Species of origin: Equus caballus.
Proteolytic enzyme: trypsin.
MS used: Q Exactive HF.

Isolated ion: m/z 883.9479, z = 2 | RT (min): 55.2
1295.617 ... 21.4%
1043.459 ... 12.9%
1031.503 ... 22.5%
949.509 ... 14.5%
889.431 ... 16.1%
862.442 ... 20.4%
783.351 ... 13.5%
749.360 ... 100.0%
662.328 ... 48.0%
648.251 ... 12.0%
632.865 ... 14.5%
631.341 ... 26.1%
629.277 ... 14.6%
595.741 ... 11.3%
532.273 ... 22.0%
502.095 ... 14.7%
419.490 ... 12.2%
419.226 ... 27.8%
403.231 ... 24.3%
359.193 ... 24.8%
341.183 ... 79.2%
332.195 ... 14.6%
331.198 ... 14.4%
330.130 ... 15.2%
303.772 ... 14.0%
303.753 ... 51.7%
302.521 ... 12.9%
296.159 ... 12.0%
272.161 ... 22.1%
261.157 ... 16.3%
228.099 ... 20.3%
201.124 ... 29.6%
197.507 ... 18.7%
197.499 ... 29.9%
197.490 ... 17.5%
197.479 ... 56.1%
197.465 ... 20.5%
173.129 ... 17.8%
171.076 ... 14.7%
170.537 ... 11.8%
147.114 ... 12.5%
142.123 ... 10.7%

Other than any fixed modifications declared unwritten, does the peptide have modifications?
None to report.

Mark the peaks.
147.114 y1; 261.157 y3; 332.195 y4; 403.231 y5; 532.273 y6; 631.341 y7; 889.431 y9; 1031.503 y11; 1295.617 y13; 201.124 b2; 359.193 b4; 341.183 b4-H2O; 173.129 a2; 331.198 a4; 272.161 internal-GTI; 330.130 internal-AEE

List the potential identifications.
LSGTIYTAAEEVEAAGGK - high

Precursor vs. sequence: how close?
By calculation the m/z is 883.9440, which means an error of +4.4 ppm.

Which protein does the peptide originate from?
Hydroxysteroid dehydrogenase-like protein 2 (HSDL2, A0A3Q2HJX2), residues 59 to 76.

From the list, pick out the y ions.
y1, y3, y4, y5, y6, y7, y9, y11 and y13.

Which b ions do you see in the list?
b2 and b4.